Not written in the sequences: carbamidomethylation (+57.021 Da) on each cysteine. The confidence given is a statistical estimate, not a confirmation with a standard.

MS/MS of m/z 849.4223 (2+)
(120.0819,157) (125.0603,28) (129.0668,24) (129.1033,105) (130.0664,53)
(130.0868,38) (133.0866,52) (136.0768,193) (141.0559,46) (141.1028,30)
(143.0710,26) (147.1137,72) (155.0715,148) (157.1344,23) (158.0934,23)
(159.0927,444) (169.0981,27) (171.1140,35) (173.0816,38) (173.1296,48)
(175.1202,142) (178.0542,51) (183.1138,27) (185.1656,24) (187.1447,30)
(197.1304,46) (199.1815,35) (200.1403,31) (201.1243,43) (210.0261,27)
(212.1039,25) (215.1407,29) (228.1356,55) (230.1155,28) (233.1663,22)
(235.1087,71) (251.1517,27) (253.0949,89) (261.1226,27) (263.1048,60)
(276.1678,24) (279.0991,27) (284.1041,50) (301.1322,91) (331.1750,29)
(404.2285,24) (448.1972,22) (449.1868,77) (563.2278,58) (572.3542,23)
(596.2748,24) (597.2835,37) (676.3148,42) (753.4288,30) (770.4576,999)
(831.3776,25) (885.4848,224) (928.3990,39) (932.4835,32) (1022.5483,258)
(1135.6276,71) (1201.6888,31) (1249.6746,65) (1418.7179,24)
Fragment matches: 175.1202 y(1) +R, 572.3542 y(5), 770.4576 y(7) +PT, 885.4848 y(8) +D, 1022.5483 y(9) +H, 1135.6276 y(10) +L, 1249.6746 y(11) +N, 263.1048 b(2) +DF, 449.1868 b(3) +W, 563.2278 b(4) +N, 676.3148 b(5) +L, 928.3990 b(7) +HD, 158.0934 y(1)-NH3, 753.4288 y(7)-NH3, 1418.7179 y(12)-NH3, 235.1087 a(2), 200.1403 internal NL-CO, 228.1356 internal NL, 251.1517 internal LH, 253.0949 internal HD, 301.1322 internal WN, 120.0819 immonium F, 159.0927 immonium W
ID: DFWNLHDPTALNVR - 0.99
Chemical formula: C77H112N22O22
Monoisotopic mass: 1696.8322 Da
Cleavages seen: 8 of 13
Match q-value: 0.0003
Protein: Caskin-2 (CASKIN2, Q8WXE0)
Protein positions: 291-304
Residues whose order the peaks leave open: D1-F2, P8-T9, A10-V13

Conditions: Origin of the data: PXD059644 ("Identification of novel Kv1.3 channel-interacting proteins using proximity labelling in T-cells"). Organism: Homo sapiens. Protein digestion was performed with trypsin. Acquisition was done on Q Exactive. Charge deconvolution was applied to those fragments whose charge was readable.